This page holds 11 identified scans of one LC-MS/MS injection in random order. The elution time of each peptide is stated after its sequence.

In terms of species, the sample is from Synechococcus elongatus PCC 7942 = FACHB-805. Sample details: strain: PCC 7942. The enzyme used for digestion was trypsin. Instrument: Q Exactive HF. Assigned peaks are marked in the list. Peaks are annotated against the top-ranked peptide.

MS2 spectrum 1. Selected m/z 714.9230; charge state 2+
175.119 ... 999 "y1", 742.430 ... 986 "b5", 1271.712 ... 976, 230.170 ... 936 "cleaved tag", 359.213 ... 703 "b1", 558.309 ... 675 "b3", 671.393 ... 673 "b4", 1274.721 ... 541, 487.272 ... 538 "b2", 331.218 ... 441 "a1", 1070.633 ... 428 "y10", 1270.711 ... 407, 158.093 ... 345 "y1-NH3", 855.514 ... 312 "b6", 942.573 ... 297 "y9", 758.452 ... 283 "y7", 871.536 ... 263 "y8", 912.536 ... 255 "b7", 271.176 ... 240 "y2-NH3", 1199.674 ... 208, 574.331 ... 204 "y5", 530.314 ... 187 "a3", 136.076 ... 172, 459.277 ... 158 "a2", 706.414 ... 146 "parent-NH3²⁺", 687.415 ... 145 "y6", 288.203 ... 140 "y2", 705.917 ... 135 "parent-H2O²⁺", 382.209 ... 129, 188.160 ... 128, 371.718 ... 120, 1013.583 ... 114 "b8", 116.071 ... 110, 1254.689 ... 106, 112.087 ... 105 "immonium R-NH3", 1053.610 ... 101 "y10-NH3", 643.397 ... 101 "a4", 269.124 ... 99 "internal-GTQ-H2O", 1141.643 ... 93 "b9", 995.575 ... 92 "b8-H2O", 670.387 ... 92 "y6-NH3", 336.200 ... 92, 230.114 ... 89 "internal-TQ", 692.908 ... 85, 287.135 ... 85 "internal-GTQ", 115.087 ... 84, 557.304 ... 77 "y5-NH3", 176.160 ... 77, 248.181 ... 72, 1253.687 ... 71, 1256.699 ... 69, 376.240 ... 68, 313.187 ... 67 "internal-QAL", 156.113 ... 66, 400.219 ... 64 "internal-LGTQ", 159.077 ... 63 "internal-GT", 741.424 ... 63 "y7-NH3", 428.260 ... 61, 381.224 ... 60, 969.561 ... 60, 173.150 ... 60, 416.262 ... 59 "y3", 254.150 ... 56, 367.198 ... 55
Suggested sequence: [TMT6plex]-EQALALGTQLR
Posterior probability: 99%
RT (min): 48.7

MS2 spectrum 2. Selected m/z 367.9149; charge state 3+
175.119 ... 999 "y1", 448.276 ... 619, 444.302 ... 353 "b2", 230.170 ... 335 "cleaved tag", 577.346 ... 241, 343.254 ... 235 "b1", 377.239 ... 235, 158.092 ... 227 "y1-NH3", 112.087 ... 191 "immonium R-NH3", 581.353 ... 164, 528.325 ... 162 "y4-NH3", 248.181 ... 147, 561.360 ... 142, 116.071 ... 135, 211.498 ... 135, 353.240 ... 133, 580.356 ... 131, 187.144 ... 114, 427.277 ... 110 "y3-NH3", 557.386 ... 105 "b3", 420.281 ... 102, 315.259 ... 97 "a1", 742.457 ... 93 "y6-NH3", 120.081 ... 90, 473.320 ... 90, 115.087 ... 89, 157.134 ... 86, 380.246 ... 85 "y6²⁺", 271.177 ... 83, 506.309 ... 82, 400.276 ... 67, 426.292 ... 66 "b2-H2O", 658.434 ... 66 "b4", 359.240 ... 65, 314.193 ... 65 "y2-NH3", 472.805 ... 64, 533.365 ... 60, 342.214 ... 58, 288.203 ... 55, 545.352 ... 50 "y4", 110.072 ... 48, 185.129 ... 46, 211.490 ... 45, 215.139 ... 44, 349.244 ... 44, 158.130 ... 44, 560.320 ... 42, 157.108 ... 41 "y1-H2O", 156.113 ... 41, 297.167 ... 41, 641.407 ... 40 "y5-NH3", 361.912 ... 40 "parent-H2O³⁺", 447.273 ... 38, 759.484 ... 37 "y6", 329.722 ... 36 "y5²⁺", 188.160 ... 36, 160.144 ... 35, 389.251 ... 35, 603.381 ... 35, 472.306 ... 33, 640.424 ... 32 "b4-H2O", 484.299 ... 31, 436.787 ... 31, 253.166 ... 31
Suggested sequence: [TMT6plex]-ITLTIRR
Posterior probability: 99%
RT (min): 31.8

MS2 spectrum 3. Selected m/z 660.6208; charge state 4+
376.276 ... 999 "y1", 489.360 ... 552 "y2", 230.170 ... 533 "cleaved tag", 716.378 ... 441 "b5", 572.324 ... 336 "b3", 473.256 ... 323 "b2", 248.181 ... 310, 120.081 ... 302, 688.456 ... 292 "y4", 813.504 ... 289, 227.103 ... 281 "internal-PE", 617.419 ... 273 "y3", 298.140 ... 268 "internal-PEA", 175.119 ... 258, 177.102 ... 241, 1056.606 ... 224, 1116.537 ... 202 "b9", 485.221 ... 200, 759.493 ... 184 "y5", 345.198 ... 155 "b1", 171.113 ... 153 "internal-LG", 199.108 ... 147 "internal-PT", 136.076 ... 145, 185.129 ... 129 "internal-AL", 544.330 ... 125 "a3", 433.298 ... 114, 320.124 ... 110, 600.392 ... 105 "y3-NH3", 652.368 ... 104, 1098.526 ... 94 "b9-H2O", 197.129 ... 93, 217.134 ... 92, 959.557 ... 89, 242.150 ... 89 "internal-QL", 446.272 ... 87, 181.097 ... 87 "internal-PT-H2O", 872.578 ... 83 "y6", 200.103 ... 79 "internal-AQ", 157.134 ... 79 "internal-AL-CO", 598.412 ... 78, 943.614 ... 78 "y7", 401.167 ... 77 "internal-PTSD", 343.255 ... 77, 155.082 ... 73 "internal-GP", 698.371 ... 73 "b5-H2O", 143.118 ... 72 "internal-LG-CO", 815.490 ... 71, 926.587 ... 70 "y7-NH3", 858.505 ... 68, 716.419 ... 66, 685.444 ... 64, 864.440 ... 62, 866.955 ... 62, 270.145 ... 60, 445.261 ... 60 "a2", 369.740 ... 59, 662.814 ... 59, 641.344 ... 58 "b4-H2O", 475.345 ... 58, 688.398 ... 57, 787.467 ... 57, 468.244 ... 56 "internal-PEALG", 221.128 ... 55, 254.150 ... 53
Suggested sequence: [TMT6plex]-DQVSGPTSDPEALGLALAAQLK[TMT6plex]
Posterior probability: 99%
Looks chimeric with: [TMT6plex]-ILAASAGLPTAVLESALR/3 at m/z 661.40, with y1 175.119, y4 446.272, b4 598.412, b5 685.444, y6 688.398, y7 787.467, b7 813.504, y8 858.505, y9 959.557, y10 1056.606
RT (min): 93.9

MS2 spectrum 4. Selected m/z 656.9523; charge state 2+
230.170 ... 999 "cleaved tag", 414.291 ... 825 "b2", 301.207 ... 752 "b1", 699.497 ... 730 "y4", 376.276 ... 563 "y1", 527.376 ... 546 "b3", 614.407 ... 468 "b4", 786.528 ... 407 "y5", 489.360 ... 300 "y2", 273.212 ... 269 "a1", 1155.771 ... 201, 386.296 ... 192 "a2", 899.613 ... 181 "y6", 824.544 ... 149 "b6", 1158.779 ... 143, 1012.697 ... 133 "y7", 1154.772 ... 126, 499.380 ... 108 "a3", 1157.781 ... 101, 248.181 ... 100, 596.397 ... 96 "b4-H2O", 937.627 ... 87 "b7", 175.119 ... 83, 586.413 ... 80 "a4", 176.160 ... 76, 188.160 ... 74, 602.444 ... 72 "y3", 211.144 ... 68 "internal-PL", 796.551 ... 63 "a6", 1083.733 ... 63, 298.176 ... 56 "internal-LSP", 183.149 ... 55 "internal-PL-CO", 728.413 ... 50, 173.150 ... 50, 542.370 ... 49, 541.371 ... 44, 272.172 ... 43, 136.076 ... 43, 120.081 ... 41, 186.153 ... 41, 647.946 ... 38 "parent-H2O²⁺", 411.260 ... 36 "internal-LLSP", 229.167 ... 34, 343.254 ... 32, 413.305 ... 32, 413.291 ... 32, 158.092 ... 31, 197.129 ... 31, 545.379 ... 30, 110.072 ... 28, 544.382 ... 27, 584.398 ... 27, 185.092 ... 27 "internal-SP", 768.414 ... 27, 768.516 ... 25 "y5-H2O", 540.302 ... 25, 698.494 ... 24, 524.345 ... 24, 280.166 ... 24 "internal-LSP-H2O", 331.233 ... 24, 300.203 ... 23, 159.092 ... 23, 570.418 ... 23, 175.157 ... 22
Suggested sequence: [TMT6plex]-ALLSPLLK[TMT6plex]
Posterior probability: 99%
RT (min): 71.2

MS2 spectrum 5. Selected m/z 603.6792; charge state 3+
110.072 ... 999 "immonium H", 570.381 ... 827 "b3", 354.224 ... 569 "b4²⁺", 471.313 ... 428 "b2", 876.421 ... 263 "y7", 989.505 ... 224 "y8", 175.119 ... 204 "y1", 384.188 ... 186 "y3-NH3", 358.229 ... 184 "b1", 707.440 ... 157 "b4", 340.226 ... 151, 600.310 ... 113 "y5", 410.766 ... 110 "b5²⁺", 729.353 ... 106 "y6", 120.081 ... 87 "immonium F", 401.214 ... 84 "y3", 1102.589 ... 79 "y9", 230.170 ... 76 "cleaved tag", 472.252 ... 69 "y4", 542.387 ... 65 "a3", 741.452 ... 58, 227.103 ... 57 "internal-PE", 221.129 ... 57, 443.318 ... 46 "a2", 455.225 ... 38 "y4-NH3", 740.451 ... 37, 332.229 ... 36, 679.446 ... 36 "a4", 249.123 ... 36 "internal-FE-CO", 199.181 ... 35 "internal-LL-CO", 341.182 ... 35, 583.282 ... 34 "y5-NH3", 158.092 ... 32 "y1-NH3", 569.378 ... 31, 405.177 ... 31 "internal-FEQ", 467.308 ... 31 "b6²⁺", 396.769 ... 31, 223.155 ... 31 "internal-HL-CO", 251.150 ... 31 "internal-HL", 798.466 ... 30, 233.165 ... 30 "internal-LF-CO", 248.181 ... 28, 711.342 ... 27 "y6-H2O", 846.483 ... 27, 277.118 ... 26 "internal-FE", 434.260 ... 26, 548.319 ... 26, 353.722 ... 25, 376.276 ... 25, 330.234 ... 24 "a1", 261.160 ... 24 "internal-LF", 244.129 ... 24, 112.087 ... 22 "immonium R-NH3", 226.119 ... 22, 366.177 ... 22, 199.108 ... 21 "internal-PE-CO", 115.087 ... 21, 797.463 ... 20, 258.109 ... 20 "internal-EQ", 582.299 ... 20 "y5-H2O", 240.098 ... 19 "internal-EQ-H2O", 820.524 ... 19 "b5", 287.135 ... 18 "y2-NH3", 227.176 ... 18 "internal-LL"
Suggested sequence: [TMT6plex]-QLVHLLFEQAPER
Posterior probability: 99%
RT (min): 62.5

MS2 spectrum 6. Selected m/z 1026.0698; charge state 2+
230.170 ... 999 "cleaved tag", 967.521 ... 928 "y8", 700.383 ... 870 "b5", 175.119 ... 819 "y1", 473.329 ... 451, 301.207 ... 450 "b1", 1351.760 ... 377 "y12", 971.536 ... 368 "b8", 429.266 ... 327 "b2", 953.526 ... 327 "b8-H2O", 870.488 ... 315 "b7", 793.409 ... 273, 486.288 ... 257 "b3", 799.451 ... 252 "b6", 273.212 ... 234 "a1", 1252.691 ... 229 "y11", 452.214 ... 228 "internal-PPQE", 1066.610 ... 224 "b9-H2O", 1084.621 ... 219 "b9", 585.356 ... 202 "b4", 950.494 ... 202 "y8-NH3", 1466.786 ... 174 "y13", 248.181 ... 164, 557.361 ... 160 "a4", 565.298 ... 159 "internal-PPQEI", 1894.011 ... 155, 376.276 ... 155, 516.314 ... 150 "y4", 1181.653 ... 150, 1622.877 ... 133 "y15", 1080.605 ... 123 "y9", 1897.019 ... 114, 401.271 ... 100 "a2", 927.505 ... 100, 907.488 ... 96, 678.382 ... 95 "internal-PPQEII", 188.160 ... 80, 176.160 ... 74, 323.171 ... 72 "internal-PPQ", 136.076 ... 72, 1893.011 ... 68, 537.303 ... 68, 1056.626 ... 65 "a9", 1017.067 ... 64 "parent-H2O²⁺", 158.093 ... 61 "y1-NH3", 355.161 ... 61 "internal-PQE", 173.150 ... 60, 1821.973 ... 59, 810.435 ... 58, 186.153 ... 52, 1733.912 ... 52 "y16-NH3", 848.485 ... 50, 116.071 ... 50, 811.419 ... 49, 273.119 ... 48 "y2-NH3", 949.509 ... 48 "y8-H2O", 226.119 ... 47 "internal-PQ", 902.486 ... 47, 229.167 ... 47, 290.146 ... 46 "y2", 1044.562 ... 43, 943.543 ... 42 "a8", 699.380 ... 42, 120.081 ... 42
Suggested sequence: [TMT6plex]-AQGVDVATIPPQEIIDR
Posterior probability: 99%
RT (min): 63.8

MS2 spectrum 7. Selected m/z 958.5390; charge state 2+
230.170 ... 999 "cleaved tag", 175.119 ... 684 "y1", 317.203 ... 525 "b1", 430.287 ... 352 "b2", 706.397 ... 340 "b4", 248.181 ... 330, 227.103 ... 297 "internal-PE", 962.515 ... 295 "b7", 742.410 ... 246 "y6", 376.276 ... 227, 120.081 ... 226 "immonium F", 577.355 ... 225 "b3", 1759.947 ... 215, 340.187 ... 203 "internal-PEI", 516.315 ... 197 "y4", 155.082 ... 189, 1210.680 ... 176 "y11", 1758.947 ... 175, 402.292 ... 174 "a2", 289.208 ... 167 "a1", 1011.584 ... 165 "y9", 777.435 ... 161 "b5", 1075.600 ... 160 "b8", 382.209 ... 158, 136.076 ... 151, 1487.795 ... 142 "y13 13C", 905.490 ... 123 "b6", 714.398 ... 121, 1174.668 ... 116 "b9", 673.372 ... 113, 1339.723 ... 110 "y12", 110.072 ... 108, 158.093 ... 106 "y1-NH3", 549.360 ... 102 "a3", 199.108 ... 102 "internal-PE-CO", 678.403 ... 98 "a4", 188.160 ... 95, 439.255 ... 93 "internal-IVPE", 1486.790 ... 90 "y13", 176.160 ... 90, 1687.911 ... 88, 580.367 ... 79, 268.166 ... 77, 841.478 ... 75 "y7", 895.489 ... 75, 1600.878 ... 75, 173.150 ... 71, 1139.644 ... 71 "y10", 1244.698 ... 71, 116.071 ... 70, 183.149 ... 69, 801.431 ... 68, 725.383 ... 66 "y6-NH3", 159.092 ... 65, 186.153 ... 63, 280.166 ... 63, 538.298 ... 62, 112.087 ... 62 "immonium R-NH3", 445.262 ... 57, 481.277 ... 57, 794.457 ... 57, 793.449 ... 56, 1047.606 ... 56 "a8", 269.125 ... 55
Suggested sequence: [TMT6plex]-SLFEAQGIVPEIVER
Posterior probability: 99%
Looks chimeric with: [TMT6plex]-SQLDQPEALAFTVLR/2 at m/z 959.04, with b2 445.262, b4 673.372, b5 801.431, y11 1244.698, y14 1600.878
RT (min): 81.3

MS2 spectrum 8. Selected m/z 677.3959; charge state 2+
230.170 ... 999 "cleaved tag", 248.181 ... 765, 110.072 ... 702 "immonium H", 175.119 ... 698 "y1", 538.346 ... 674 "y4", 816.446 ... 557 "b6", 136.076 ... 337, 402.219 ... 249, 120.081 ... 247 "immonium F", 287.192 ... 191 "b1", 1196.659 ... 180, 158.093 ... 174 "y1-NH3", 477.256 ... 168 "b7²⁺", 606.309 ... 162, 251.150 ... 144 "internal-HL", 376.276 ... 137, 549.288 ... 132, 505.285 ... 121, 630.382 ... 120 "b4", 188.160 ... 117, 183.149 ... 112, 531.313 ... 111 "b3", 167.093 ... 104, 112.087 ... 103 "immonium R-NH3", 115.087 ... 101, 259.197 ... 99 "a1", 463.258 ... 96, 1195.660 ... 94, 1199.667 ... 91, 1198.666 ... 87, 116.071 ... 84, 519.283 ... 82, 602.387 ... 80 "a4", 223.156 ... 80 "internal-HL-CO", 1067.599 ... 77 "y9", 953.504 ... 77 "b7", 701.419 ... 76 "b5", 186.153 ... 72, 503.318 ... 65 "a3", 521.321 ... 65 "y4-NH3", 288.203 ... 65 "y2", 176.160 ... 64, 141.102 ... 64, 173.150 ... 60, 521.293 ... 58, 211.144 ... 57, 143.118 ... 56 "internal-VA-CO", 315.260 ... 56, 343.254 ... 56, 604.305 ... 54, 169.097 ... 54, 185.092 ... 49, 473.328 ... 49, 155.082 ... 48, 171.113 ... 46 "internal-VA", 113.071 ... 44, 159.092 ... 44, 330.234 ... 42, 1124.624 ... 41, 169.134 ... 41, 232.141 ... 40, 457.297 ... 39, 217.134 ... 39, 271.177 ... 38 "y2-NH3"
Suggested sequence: [TMT6plex]-GPFVADHLLR
Posterior probability: 99%
RT (min): 45.4

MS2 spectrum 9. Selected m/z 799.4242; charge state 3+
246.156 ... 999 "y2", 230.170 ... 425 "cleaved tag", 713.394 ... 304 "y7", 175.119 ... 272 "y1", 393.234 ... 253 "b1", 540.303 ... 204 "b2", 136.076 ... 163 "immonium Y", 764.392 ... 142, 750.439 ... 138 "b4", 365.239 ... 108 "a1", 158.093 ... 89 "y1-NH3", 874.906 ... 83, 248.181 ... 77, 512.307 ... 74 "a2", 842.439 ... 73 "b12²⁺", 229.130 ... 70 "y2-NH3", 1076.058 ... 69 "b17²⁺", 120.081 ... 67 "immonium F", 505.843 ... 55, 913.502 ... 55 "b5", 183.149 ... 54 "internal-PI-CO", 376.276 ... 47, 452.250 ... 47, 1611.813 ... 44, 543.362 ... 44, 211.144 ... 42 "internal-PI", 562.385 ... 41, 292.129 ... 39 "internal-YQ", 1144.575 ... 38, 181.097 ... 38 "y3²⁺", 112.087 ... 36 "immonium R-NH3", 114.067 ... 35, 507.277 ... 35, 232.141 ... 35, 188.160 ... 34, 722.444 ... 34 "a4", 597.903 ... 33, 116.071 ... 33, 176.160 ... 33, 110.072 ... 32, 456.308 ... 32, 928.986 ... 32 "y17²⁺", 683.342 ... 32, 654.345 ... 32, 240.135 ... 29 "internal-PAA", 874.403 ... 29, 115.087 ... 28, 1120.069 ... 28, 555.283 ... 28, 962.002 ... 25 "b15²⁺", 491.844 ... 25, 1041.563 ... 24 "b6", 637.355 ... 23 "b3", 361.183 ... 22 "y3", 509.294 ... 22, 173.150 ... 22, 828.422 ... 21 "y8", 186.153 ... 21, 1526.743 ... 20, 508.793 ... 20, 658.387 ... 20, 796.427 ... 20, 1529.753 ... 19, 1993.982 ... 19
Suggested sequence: [TMT6plex]-YFPIYQATAQRDPAAIDAR
Posterior probability: 99%
RT (min): 57.9

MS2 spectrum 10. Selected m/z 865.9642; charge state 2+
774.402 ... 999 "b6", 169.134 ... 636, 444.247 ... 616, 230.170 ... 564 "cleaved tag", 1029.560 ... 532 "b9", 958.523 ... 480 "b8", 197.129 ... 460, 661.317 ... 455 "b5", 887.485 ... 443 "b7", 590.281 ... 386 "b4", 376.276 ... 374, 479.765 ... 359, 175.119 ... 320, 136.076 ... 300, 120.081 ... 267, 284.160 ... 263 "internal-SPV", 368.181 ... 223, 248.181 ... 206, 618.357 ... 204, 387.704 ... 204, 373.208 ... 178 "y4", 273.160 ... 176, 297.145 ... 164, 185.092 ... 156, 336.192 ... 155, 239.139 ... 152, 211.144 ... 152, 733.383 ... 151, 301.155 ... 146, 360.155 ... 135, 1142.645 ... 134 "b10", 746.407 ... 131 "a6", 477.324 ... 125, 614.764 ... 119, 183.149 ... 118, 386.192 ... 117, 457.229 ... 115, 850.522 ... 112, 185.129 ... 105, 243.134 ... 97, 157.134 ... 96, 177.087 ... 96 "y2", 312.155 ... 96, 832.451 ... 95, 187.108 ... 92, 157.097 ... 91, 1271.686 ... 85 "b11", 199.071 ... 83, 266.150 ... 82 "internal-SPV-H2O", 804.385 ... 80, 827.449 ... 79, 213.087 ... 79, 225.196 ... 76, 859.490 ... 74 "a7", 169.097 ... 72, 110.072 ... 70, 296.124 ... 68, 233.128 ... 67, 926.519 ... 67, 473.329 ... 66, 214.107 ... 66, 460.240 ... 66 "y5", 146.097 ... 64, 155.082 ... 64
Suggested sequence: [TMT6plex]-GMGDALLAALESPVSA
Posterior probability: 99%
RT (min): 109.4

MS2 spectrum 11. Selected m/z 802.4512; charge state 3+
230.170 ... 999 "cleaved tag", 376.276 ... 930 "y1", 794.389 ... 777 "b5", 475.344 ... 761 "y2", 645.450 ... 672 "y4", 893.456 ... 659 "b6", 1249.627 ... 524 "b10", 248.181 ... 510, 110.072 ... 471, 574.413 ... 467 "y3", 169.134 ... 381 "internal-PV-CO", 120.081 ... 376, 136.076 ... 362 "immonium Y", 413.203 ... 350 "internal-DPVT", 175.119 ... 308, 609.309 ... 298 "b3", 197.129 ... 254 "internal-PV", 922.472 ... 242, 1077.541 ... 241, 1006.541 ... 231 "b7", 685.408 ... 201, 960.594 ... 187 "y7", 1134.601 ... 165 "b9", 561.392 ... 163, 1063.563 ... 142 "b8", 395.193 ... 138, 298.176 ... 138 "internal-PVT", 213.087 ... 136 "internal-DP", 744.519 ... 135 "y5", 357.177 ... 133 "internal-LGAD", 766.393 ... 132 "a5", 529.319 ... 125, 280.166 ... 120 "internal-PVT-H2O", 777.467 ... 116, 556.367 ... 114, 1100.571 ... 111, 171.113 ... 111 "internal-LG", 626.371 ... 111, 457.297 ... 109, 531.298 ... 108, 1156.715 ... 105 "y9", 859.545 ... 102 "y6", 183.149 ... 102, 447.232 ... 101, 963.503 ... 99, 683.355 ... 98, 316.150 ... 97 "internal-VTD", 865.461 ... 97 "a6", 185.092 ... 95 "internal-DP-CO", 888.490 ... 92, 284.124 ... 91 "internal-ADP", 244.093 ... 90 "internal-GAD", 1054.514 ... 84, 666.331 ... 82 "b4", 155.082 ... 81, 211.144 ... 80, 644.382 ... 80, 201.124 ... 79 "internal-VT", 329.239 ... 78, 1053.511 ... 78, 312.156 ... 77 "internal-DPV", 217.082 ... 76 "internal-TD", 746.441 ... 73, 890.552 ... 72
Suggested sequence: [TMT6plex]-TYDGQVLGADPVTDVAVVK[TMT6plex]
Posterior probability: 99%
RT (min): 74.6